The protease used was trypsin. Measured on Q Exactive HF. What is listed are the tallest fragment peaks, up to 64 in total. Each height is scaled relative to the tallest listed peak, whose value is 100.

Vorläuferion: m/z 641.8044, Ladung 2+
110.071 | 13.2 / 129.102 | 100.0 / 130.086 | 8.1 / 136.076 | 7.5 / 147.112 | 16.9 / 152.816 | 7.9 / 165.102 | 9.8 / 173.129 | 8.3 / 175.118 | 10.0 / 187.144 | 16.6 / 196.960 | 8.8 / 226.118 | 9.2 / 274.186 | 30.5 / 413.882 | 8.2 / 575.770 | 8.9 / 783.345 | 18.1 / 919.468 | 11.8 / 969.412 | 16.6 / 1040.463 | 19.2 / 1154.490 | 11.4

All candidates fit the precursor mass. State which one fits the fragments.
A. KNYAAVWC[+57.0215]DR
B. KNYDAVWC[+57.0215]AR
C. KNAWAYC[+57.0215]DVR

Best fit: C

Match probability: 0.99
Identified fragments: 274.186 y2, 1040.463 y8, 783.345 y6, 969.412 y7, 1154.490 y9, 175.118 y1, 226.118 b2-NH3, 136.076 imm. Y